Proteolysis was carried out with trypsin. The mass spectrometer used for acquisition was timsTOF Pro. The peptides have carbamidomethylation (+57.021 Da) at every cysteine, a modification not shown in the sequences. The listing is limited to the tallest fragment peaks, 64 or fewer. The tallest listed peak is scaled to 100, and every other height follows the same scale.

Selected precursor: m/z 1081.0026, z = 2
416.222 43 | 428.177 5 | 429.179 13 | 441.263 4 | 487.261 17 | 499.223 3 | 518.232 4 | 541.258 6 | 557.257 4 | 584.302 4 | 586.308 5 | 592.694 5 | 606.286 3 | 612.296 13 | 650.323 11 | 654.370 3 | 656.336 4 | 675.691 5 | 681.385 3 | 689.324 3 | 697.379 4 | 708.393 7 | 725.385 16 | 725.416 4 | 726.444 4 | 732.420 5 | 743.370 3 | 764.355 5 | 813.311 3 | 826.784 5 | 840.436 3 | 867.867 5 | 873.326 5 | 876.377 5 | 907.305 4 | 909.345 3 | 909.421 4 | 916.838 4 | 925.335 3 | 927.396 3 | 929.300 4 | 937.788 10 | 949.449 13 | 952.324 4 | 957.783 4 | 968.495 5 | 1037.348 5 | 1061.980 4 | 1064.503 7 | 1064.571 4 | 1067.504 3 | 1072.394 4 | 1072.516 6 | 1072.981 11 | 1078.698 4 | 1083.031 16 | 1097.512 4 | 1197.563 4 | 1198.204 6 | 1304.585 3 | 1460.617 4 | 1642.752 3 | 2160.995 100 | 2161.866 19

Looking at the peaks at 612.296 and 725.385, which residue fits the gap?
Gap: 113.089 | Match: leucine or isoleucine (L/I) | Residue mass: 113.084

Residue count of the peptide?
The peptide is 18 residues long.

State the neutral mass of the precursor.
The neutral mass is 2159.991 Da, from (m/z − 1.00728) × 2.

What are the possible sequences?
TYYIAINEENWNYAPSGR (0.99)

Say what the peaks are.
416.222 [y4+], 428.177 [b3+], 487.261 [y5+], 541.258 [b4+], 584.302 [a5+], 612.296 [b5+], 650.323 [y6+], 725.385 [b6+], 764.355 [y7+], 1064.503 [y9+], 1097.512 [b9+], 1304.585 [y11-H2O+], 2160.995 [p+]

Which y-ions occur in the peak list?
y4, y5, y6, y7 and y9.

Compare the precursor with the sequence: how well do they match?
Calculated m/z 1081.0029 implies an error of -0.3 ppm.

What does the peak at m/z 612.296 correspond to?
Ion b5+ is the peak at m/z 612.296: the first 5 residues (TYYIA), charge 1+.